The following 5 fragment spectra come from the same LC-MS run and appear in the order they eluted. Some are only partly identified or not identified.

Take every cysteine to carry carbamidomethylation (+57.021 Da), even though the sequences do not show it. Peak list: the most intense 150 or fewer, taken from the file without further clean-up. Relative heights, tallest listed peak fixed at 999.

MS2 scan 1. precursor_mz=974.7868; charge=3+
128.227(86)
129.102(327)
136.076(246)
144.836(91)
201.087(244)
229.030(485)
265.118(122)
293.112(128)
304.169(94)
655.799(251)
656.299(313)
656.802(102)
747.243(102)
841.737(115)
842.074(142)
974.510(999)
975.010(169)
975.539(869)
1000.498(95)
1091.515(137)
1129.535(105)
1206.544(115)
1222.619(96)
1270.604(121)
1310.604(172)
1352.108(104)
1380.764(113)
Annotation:
1310.604 → b11
655.799 → b11²⁺
1091.515 → b19²⁺
1270.604 → b22²⁺ +QET
1352.108 → b23²⁺ +Y
201.087 → y2-H2O
136.076 → imm Y
656.299 → b11²⁺ M+1
656.802 → b11²⁺ M+2
Sequence: KLEEM(+15.99)GFKDTDPDSKPFSLQETYEA via the M+1 peak
P(correct): 60%
Close rivals: none close

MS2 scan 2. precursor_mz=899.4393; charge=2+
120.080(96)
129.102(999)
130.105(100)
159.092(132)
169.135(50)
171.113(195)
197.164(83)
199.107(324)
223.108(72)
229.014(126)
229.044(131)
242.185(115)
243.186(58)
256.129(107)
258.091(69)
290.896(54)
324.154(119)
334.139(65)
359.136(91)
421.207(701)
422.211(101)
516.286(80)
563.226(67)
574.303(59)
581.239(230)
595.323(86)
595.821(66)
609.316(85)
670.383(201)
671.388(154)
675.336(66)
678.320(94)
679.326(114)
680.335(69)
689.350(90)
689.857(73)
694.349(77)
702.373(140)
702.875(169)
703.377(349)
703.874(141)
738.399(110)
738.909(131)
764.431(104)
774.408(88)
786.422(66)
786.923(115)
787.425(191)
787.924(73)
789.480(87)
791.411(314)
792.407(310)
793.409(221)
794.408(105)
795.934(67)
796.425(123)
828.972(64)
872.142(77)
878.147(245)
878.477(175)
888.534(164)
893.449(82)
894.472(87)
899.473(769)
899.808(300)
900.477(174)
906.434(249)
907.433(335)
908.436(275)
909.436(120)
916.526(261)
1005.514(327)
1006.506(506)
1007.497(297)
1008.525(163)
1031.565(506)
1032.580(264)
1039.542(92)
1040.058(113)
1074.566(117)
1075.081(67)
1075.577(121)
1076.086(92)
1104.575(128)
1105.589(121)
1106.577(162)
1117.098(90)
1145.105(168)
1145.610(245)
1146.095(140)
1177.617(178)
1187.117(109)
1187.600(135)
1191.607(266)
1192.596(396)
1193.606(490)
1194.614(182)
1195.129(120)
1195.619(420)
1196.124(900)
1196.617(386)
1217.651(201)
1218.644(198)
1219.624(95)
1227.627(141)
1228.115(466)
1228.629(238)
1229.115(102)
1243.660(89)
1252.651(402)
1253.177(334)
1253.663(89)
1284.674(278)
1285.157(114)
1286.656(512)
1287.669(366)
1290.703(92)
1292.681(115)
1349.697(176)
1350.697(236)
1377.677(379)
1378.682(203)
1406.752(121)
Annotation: -
Sequence: no reliable match

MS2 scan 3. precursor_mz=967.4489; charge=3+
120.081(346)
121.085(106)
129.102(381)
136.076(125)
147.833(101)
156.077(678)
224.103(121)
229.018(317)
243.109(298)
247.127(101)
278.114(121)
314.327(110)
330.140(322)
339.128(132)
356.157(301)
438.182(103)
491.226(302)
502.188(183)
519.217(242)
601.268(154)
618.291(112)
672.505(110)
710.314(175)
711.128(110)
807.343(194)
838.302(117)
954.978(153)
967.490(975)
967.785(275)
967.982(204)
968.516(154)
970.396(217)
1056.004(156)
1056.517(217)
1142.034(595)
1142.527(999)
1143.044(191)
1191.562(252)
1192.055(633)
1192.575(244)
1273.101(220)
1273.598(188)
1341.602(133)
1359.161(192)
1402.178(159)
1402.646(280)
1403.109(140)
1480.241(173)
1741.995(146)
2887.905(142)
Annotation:
156.077 → y1 +H
243.109 → y2 +S
330.140 → y3 +S
970.396 → y8
954.978 → y16²⁺
1056.004 → y18²⁺ +SD
1142.034 → y20²⁺ +GD
1191.562 → y21²⁺ +V
1273.101 → y22²⁺ +Y
356.157 → b4
519.217 → b5 +Y
618.291 → b6 +V
224.103 → b3-H2O
339.128 → b4-NH3
502.188 → b5-NH3
601.268 → b6-NH3
491.226 → a5
278.114 → NY internal
136.076 → imm Y
1142.527 → y20²⁺ M+1
1192.055 → y21²⁺ M+1
1273.598 → y22²⁺ M+1
Sequence: PSGNYVGDSDLQLERISVYYNEASSH
P(correct): 90%
Close rivals: none close
Elemental formula: C125H186N34O46 | Bonds covered: 9 of 25

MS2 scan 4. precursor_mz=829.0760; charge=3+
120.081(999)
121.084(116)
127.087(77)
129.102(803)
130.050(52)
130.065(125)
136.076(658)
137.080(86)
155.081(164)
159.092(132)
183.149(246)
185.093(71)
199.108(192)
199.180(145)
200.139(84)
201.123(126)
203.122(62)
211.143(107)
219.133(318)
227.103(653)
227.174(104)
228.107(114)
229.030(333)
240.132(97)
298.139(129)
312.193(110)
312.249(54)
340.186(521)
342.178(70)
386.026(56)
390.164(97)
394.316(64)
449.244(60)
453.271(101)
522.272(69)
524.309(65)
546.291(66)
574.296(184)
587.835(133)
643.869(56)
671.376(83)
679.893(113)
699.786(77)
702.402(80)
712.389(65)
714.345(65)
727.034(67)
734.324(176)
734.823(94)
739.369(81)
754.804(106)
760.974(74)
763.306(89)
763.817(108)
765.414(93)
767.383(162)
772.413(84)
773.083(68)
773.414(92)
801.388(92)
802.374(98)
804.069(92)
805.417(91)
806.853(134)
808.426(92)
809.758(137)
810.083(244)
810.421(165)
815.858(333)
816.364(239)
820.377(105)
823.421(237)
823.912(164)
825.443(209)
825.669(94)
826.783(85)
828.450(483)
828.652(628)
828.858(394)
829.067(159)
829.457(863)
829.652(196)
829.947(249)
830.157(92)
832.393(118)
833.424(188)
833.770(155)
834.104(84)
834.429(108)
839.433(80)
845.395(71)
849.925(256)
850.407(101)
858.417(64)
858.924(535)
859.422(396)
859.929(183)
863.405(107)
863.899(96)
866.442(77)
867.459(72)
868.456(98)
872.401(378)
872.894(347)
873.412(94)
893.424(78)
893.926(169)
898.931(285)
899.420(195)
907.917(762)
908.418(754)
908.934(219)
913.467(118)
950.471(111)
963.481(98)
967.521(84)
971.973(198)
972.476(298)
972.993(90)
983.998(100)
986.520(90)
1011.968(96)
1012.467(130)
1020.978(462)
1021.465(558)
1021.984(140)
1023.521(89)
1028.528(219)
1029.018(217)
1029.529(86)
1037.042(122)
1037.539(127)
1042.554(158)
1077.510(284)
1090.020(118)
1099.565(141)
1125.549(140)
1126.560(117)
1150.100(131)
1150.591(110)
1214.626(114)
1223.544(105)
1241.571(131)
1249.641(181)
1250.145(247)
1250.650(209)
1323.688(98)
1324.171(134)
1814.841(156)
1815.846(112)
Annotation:
219.133 → y2 +LS
1241.571 → b10
734.324 → b12²⁺ +PE
815.858 → b13²⁺ +Y
872.401 → b14²⁺ +L
1814.841 → b15 +A
907.917 → b15²⁺
1020.978 → b17²⁺ +PE
1077.510 → b18²⁺ +I
201.123 → y2-H2O
712.389 → b6-H2O
1223.544 → b10-H2O
806.853 → b13-H2O²⁺
823.421 → b14-H3PO4²⁺
863.405 → b14-H2O²⁺
858.924 → b15-H3PO4²⁺
898.931 → b15-H2O²⁺
899.420 → b15-NH3²⁺
971.973 → b17-H3PO4²⁺
1011.968 → b17-H2O²⁺
1028.528 → b18-H3PO4²⁺
1125.549 → b19-NH3²⁺
298.139 → APE internal
340.186 → PEI internal
390.164 → PEY internal
453.271 → PEII internal
136.076 → imm Y
159.092 → imm W
137.080 → imm Y M+1
734.823 → b12²⁺ M+1
816.364 → b13²⁺ M+1
859.422 → b15-H3PO4²⁺ M+1
859.929 → b15-H3PO4²⁺ M+2
863.899 → b14-H2O²⁺ M+1
872.894 → b14²⁺ M+1
908.418 → b15²⁺ M+1
972.476 → b17-H3PO4²⁺ M+1
1012.467 → b17-H2O²⁺ M+1
1815.846 → b15 M+1
Sequence: KGRTWTLCGT(+79.97)PEYLAPEIILS
P(correct): 60%
Close rivals: KGRTWT(+79.97)LCGTPEYLAPEIILS - 15%; KGRT(+79.97)WTLCGTPEYLAPEIILS - 10%
Same sequence; the site is what is uncertain.

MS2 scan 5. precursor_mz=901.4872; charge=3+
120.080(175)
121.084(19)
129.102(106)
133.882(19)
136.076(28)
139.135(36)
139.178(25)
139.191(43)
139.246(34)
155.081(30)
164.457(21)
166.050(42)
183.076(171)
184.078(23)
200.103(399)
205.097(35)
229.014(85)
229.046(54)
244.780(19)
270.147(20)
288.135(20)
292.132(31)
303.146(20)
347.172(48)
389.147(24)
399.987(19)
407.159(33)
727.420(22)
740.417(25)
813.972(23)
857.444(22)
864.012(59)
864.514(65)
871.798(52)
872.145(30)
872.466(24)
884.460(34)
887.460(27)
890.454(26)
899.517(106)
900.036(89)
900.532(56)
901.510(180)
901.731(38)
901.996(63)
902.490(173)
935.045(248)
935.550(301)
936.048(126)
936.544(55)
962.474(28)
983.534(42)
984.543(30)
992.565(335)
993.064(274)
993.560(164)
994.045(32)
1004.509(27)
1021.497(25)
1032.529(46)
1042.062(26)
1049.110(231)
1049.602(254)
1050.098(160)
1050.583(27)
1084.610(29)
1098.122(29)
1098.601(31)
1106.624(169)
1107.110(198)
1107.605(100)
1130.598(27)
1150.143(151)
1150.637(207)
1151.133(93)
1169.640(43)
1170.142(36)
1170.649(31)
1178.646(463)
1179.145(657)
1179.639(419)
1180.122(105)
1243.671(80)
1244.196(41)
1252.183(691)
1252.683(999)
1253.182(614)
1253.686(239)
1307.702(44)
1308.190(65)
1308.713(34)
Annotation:
864.012 → y15²⁺
899.517 → y16²⁺ +A
935.045 → y17²⁺ +A
992.565 → y18²⁺ +D
1049.110 → y19²⁺ +L
1106.624 → y20²⁺ +D
1150.143 → y21²⁺ +S
1178.646 → y22²⁺ +G
1252.183 → y23²⁺ +F
200.103 → b2 +AQ
347.172 → b3 +F
1098.122 → y20-NH3²⁺
1169.640 → y22-H2O²⁺
1243.671 → y23-NH3²⁺
1307.702 → y24-NH3²⁺
183.076 → b2-NH3
205.097 → FG internal
292.132 → FGS internal
407.159 → FGSD internal
120.080 → imm F
121.084 → imm F M+1
184.078 → b2-NH3 M+1
864.514 → y15²⁺ M+1
935.550 → y17²⁺ M+1
936.048 → y17²⁺ M+2
936.544 → y17²⁺ M+3
993.064 → y18²⁺ M+1
993.560 → y18²⁺ M+2
1150.637 → y21²⁺ M+1
1151.133 → y21²⁺ M+2
1170.142 → y22-H2O²⁺ M+1
1170.649 → y22-H2O²⁺ M+2
1179.145 → y22²⁺ M+1
1179.639 → y22²⁺ M+2
1252.683 → y23²⁺ M+1
1253.182 → y23²⁺ M+2
1253.686 → y23²⁺ M+3
Sequence: AQFGSDLDAATQQLLSRGVRLTELL
P(correct): 90%
Close rivals: none close
Elemental formula: C117H196N34O39 | Bonds covered: 9 of 24

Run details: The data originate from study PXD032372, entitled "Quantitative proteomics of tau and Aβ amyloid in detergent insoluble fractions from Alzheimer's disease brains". Derived from Homo sapiens. Sample details: material: frontal cortex; clinical group: Alzheimer's disease. Cleaved with Lys-N. Fragmentation was carried out by HCD, with Orbitrap Eclipse as the instrument.